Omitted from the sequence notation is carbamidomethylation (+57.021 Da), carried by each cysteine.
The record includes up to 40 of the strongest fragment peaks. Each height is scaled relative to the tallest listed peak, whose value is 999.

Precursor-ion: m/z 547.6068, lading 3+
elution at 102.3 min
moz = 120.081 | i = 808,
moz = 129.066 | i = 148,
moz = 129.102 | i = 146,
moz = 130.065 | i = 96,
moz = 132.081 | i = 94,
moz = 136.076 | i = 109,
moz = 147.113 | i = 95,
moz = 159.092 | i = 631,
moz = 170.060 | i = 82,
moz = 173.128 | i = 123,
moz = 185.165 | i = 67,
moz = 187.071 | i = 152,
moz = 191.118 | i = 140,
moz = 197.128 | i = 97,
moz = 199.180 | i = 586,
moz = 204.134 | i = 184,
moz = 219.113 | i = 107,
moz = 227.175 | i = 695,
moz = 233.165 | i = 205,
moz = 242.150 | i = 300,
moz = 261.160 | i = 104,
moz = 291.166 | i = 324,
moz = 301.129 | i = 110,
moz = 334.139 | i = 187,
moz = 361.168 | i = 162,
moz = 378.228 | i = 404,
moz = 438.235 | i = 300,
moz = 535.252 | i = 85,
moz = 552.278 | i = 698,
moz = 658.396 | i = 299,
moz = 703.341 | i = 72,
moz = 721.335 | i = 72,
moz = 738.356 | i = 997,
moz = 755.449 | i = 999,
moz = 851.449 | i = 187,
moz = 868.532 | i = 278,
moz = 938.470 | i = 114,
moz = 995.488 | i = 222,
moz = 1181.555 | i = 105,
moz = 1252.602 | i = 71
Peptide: not identified

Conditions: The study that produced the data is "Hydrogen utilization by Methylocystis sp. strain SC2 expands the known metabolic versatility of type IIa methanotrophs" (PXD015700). Species of origin: Methylocystis hydrogenophila. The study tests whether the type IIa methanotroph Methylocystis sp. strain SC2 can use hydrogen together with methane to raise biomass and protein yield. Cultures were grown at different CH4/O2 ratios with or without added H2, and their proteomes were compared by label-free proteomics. Sample conditions: strain: SC2; material: cells. The peptides result from digestion with trypsin. Spectra were acquired on Q Exactive.